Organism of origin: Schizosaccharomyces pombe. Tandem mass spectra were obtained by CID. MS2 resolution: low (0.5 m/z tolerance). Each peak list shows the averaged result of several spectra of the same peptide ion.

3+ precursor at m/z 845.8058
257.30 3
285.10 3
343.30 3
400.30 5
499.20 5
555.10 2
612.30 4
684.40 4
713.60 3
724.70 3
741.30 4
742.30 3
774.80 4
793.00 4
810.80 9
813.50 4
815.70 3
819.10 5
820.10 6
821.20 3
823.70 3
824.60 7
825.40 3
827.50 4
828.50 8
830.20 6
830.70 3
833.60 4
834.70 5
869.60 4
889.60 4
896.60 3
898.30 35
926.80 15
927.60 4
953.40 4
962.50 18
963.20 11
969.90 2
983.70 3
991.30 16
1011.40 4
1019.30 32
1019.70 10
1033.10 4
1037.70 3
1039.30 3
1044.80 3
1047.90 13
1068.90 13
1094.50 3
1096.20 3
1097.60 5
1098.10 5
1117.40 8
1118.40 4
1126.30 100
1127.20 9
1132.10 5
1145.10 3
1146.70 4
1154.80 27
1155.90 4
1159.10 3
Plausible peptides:
1. LLEIVEELKNQVEEKIEVPQR (probable)
Modifications: none
Molecular formula: C112H191N29O37
Monoisotopic mass: 2534.3956 Da
Matched intensity: 25%
Backbone bonds with an ion: 5 of 20
Protein: Vigilin 1 (vgl1, O59810)
Residues: 1040-1060
Order not shown by the fragments: E3-K15, I16-E17, Q20-R21
Ions assigned: 400.30: y3, 499.20: y4, 741.30: y6, 1154.80: y19++, 898.30: b15++, 1019.30: b17++, 1068.90: b18++, 1117.40: b19++